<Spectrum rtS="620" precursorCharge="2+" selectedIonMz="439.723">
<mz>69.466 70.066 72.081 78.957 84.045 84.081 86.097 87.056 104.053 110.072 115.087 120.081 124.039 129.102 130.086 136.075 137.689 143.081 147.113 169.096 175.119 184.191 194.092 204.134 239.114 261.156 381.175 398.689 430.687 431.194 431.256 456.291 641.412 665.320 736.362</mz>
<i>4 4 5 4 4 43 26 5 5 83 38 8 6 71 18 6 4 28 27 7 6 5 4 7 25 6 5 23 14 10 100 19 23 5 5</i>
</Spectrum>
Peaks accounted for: 147.113 y1, 204.134 y2, 665.320 y6, 736.362 y7, 143.081 b2, 129.102 y1-H2O, 130.086 y1-NH3, 115.087 a2, 84.081 Imm-K-NH3, 86.097 Imm-L/I, 87.056 Imm-N, 104.053 Imm-M
Best candidate: AAANM[+15.9949]SLGK - 0.99
PTMs: oxidation on M5; Matched intensity: 43%; Bond coverage: 4 of 8; Source protein: Serine/threonine-protein phosphatase 5 (100119577, A0A7M7J009); Residues: 95-103; Precursor neutral mass: 877.431 Da

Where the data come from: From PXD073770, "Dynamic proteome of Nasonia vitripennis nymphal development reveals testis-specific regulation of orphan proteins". The sample analysed here came from Nasonia vitripennis. Proteins were cut into peptides with trypsin. Analysis was carried out on Q Exactive HF.